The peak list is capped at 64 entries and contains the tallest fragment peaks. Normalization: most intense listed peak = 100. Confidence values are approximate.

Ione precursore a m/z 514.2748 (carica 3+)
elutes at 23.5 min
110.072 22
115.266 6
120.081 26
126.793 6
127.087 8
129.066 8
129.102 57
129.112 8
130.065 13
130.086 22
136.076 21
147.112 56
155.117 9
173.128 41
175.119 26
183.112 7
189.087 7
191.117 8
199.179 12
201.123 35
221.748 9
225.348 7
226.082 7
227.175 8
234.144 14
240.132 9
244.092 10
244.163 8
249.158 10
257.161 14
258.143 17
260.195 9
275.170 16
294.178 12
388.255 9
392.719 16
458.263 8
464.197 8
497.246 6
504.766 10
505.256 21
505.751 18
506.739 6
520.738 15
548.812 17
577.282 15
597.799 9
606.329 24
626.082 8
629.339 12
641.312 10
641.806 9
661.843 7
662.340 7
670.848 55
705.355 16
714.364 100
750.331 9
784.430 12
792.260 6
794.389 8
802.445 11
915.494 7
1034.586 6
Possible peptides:
1. LSEDSSRHQLLQK, probability 0.99
Mods: none | Molecular formula: C64H109N21O23 | Mass error: +1.3 ppm | Cleavages seen: 8 of 12 | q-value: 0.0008 | Protein match: Protein Mis18-alpha (MIS18A, Q9NYP9) | Precursor neutral mass: 1539.803 Da | Residues whose order the peaks leave open: S5-Q9
What each peak is:
m/z 110.072: imm. H
m/z 129.102: y_1-H2O
m/z 129.112: imm. R
m/z 130.086: y_1-NH3
m/z 147.112: y_1
m/z 173.128: a_2
m/z 183.112: b_2-H2O
m/z 199.179: internal LL-CO
m/z 201.123: b_2
m/z 227.175: internal LL
m/z 257.161: y_2-H2O
m/z 258.143: y_2-NH3
m/z 275.170: y_2
m/z 388.255: y_3
m/z 520.738: b_9++
m/z 548.812: y_9++
m/z 577.282: b_10++
m/z 606.329: y_10++
m/z 661.843: y_11-H2O++
m/z 662.340: y_11-NH3++
m/z 670.848: y_11++
m/z 705.355: y_12-H2O++
m/z 714.364: y_12++

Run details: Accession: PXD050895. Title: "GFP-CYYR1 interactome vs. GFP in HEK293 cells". The biological source of the sample is Homo sapiens. Experimental condition: strain: HEK293; material: cell lysate; extract: GFP-Trap affinity pull-down. Proteolytic enzyme: trypsin. Instrument and fragmentation method: Q Exactive HF-X, HCD.